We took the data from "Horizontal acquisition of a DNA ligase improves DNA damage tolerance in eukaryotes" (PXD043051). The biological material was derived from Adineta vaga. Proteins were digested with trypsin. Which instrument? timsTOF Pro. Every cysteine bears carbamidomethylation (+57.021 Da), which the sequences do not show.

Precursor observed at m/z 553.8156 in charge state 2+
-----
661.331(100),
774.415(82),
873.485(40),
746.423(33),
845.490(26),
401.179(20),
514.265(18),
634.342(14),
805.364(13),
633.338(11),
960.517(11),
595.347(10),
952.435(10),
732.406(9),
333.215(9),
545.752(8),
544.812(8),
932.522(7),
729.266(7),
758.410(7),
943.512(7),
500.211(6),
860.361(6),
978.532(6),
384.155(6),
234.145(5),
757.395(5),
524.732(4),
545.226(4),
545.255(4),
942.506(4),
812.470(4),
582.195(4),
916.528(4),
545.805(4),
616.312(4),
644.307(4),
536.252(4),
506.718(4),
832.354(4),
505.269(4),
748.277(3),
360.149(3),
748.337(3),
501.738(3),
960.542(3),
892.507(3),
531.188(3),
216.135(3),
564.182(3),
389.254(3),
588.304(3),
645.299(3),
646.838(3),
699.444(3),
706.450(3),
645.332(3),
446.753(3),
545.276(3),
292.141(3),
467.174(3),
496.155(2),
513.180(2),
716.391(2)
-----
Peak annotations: y2 +SK at 234.15, y3 +V at 333.22, y6 +IFI at 706.45, b3 +RED at 401.18, b4 +I at 514.27, b5 +F at 661.33, b6 +I at 774.42, b7 +V at 873.49, b8 +S at 960.52, y2-H2O at 216.14, b3-NH3 at 384.16, b5-NH3 at 644.31, b6-NH3 at 757.40, b8-H2O at 942.51, a5 at 633.34, a6 at 746.42, a7 at 845.49, a8 at 932.52, precursor-H2O²⁺ at 544.81
Proposed peptides:
* REDIFIVSK	almost certain, 99%
Mods: none; Elemental formula: C50H83N13O15; Monoisotopic mass: 1105.6132 Da; Precursor error: +3.1 ppm; Intensity explained: 65%; Bonds covered: 6 of 8; Measured neutral mass: 1105.617 Da; Residues the ladder does not order: R1-D3